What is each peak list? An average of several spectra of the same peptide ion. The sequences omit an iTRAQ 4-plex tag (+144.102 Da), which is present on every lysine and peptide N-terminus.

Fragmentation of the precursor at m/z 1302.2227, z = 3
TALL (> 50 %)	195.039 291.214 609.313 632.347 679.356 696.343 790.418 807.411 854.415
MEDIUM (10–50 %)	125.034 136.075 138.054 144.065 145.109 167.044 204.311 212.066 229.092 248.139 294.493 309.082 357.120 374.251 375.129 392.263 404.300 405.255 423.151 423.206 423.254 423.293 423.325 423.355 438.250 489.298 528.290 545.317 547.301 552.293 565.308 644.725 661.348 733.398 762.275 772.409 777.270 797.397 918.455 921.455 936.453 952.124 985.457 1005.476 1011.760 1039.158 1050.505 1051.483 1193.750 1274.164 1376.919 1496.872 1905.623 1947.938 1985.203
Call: LYGSNQEDETSTNNNM[Oxidation]NNNYVNNEMGTSGNM[Oxidation]K (prob. 85%)
Mods: oxidation on M16 and oxidation on M31; Formula: C149[13C]6H242N46[15N]2O64S3; Monoisotopic mass: 3903.6462 Da; Bond coverage: 13 of 31; Order not fixed by the main ion series: L1-S4, E9-E24
Marked peaks:
  136.075 imm(Y)
  145.109 tag ion
  229.092 int. NN
  291.214 y1+
  357.120 int. NEM-H2O
  374.251 y2-CH4SO+
  375.129 int. NEM
  438.250 y2+
  545.317 y4-CH4SO+
  547.301 b4-H2O+
  552.293 y3+
  565.308 b4+
  609.313 y4+
  632.347 y5-CH4SO+
  661.348 b5-H2O+
  679.356 b5+
  696.343 y5+
  733.398 y6-CH4SO+
  790.418 y7-CH4SO+
  797.397 y6+
  807.411 b6+
  854.415 y7+
  921.455 y8-CH4SO+
  936.453 b7+
  985.457 y8+
  1050.505 y9-CH4SO+
  1051.483 b8+

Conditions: The sample comes from Plasmodium falciparum. The experiment used HCD for fragmentation.